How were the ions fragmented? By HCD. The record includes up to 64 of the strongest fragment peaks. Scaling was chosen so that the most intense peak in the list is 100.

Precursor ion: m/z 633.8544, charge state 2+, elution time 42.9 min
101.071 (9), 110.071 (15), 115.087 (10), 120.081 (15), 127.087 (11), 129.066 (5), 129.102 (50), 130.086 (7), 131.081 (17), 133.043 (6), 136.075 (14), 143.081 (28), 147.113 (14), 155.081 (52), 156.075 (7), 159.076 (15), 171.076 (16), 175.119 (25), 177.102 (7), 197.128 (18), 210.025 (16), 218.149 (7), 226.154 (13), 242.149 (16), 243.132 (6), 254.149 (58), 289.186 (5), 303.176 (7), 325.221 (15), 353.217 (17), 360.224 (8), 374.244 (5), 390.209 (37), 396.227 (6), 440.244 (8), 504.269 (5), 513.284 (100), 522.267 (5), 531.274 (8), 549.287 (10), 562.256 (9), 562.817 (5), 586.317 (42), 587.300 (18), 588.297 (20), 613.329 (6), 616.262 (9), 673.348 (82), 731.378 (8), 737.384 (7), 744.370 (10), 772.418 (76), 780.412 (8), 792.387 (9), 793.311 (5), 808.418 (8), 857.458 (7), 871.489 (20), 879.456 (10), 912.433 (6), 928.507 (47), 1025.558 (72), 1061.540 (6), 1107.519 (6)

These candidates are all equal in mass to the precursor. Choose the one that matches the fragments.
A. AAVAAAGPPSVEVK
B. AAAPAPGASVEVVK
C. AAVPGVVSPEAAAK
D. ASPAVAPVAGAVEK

C, AAVPGVVSPEAAAK.

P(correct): 99%
Ions assigned: a2 115.09; int PG-CO 127.09; y1-H2O 129.10; y1-NH3 130.09; b2 143.08; y1 147.11; int PG 155.08; int VP 197.13; y2 218.15; b3 242.15; int VPG 254.15; y3 289.19; int VPGV 353.22; y4 360.22; b5 396.23; y11++ 513.28; y12++ 562.82; y6 586.32; y7 673.35; y8 772.42; y9 871.49; y10 928.51; y11 1025.56